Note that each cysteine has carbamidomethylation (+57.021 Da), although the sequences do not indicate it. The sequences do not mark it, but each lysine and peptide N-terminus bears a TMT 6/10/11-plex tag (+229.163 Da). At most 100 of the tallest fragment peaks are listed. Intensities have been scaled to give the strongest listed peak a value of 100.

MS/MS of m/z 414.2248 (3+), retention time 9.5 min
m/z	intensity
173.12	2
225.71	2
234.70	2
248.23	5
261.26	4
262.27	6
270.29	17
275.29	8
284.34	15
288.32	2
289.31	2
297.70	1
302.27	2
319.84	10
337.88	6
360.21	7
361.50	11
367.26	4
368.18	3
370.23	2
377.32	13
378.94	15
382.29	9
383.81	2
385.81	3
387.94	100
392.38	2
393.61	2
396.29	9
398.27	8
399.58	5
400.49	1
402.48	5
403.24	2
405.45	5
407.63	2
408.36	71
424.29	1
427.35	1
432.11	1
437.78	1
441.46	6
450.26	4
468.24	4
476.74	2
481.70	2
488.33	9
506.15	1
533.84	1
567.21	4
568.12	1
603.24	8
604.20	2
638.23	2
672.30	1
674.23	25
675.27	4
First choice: HTVADQANR
Estimated confidence: 0.99
Modified residues: only the fixed ones | Elemental formula: C48[13C]4H86N17[15N]O17 | Monoisotopic mass: 1239.6523 Da | Precursor mass error: +0.2 ppm | Share of listed intensity explained: 42% | Cleavages seen: 7 of 8 | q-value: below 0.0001 | Protein's organism: Mus musculus | Measured neutral mass: 1239.653 Da
Fragment ions:
360.21  y3 +ANR
488.33  y4 +Q
603.24  y5 +D
302.27  y5²⁺
674.23  y6 +A
367.26  b1 +H
468.24  b2 +T
567.21  b3 +V
284.34  b3²⁺
319.84  b4²⁺ +A
377.32  b5²⁺ +D
476.74  b7²⁺ +QA
450.26  b2-H2O
408.36  precursor-H2O³⁺
568.12  b3 13C
604.20  y5 13C
675.27  y6 13C

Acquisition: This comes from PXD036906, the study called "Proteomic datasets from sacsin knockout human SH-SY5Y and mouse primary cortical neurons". Species: Mus musculus. Lysates acetone precipitated, reduced, alkylated, trypsin digested, TMT labelled and mixed, high pH reversed-phase fractionated into 24 concatenated fractions; nanoLC C18 on Orbitrap Fusion Lumos in SPS-MS3 mode. Digestion was done with trypsin. Fragmentation used: CID. Fragment masses are of low resolution, good to about 0.5 m/z.